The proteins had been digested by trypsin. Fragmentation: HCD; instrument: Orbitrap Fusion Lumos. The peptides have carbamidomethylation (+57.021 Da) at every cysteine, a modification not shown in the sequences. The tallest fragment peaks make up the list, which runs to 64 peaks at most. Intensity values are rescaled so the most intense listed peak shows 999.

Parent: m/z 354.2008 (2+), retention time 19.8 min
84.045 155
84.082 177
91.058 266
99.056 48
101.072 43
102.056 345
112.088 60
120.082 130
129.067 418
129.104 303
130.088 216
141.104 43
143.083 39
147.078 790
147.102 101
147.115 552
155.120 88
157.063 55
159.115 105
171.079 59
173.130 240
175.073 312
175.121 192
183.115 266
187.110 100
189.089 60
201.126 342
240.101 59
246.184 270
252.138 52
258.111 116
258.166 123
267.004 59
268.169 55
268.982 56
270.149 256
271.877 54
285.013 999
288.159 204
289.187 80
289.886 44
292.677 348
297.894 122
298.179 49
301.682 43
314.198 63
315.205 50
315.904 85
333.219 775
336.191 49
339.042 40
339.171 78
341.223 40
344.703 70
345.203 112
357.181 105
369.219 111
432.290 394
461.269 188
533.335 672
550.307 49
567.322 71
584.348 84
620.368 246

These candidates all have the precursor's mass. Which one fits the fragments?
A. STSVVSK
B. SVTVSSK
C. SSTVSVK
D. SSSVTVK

C = SSTVSVK. b and y ion matches: 5 for A, 4 for B, 7 for C and 5 for D.

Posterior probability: 0.99
Matched peaks: 147.115 -> y1, 246.184 -> y2, 333.219 -> y3, 432.290 -> y4, 533.335 -> y5, 620.368 -> y6, 175.073 -> b2, 129.104 -> y1-H2O, 130.088 -> y1-NH3, 315.205 -> y3-H2O, 258.166 -> y5-H2O^2+, 301.682 -> y6-H2O^2+, 157.063 -> b2-H2O, 258.111 -> b3-H2O, 357.181 -> b4-H2O, 147.078 -> a2, 345.203 -> parent-H2O^2+, 159.115 -> VS-CO internal, 171.079 -> ST-H2O internal, 173.130 -> TV-CO internal, 183.115 -> TV-H2O internal, 187.110 -> VS internal, 189.089 -> ST internal, 201.126 -> TV internal, 270.149 -> STV-H2O internal, 288.159 -> STV internal, 84.082 -> imm. K-NH3